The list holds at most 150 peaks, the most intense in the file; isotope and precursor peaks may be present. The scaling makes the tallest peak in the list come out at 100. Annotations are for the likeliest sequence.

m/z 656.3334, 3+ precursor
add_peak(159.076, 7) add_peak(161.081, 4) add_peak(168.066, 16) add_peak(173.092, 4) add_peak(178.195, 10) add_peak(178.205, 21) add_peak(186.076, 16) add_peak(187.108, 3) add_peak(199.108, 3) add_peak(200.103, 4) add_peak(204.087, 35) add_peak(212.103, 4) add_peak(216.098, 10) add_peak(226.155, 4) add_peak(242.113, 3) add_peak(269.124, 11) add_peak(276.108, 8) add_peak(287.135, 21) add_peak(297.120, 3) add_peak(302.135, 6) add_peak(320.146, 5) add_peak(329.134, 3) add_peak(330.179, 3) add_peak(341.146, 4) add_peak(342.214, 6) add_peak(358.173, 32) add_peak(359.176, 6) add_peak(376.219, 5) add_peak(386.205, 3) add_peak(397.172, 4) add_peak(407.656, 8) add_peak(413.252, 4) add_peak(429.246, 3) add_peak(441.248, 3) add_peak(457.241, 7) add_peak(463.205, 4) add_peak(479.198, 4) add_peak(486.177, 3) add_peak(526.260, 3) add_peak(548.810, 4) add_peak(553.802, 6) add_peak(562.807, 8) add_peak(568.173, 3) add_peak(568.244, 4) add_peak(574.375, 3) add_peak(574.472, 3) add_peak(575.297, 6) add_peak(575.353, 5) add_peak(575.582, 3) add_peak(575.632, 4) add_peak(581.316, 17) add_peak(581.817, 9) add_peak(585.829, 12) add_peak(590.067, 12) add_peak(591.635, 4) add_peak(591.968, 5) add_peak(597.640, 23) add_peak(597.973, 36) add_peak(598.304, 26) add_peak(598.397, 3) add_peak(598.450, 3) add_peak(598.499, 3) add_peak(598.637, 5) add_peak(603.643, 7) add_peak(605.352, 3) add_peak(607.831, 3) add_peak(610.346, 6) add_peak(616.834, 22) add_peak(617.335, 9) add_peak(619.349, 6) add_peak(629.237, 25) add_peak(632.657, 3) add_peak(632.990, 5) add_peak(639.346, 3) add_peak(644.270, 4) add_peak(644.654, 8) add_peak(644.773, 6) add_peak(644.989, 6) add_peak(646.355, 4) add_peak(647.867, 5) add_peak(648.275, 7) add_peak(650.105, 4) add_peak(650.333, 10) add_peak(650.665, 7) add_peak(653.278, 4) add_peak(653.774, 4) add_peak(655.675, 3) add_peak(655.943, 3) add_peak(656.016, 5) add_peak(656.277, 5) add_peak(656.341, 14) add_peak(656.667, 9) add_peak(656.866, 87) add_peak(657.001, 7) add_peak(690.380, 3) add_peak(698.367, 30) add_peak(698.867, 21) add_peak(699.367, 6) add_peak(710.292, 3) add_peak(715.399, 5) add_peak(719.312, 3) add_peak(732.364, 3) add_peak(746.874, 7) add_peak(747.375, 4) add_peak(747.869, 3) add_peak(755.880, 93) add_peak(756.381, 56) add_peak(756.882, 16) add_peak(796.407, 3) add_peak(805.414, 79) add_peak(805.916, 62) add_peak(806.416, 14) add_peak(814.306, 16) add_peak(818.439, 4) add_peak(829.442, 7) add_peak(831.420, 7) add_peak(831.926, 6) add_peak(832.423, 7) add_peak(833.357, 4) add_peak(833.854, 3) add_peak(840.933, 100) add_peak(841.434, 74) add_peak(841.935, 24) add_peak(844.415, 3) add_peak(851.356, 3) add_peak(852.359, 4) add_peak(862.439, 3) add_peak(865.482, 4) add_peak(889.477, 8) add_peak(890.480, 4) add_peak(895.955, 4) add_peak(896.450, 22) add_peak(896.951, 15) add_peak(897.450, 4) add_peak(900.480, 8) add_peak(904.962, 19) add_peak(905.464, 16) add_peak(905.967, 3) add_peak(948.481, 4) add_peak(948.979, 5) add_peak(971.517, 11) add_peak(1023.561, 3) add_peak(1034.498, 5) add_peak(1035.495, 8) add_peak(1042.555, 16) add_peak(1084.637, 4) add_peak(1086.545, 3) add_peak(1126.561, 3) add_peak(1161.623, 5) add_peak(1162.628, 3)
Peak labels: 159.076: b(2), 200.103: int QA, 216.098: int SQ, 269.124: b(3)-18, 287.135: b(3), 330.179: a(4), 341.146: b(4)-17, 358.173: b(4), 359.176: b(4) 13C, 376.219: y(4), 386.205: int SQAV, 429.246: a(5), 457.241: b(5), 575.353: y(6), 581.316: y(12)^2, 581.817: y(12)^2 13C, 603.643: y(18)^3, 607.831: y(13)-18^2, 616.834: y(13)^2, 617.335: y(13)^2 13C, 632.657: y(19)^3, 632.990: y(19)^3 13C, 650.333: p-18^3, 650.665: p-18^3 13C, 690.380: y(7), 698.367: y(14)^2, 698.867: y(14)^2 13C, 699.367: y(14)^2 13C2, 746.874: y(15)-18^2, 747.375: y(15)-18^2 13C, 755.880: y(15)^2, 756.381: y(15)^2 13C, 756.882: y(15)^2 13C2, 796.407: y(16)-18^2, 805.414: y(16)^2, 805.916: y(16)^2 13C, 806.416: y(16)^2 13C2, 818.439: y(8), 832.423: y(17)-17^2, 840.933: y(17)^2, 841.434: y(17)^2 13C, 841.935: y(17)^2 13C2, 889.477: y(9), 890.480: y(9) 13C, 895.955: y(18)-18^2, 896.450: y(18)-17^2, 896.951: y(18)-17^2 13C, 897.450: y(18)-17^2 13C2, 904.962: y(18)^2, 905.464: y(18)^2 13C, 905.967: y(18)^2 13C2, 948.481: y(19)^2, 948.979: y(19)^2 13C, 1161.623: y(12), 1162.628: y(12) 13C
Suggested sequence: ASQAVDYAGSKAQDAKSAAK (confidence 0.99)
Modifications: none; Formula: C82H135N25O31; Calculated monoisotopic mass: 1965.9756 Da; Matched intensity: 56%; Bonds covered: 13 of 19; From protein: Uncharacterized protein (LOC112289950, A9SU25); Protein positions: 44-63; Organism: Physcomitrium patens; Observed mass: 1965.978 Da; Residues the ladder does not order: G9-K11, A15-K16, S17-K20
Probable co-eluting peptide: AAKAAANPIASAEK (2+, m/z 656.86): 342.214: b(4), 413.252: b(5), 715.399: y(7), 829.442: y(8), 900.480: y(9), 971.517: y(10), 1042.555: y(11)

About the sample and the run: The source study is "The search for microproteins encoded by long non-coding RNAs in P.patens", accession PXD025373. The sample originates from Physcomitrium patens. Sample conditions: material: gametophore; extract: endogenous peptides. Data were acquired on peptides that had not been treated with a protease. How were the spectra acquired? On Q Exactive HF, using HCD.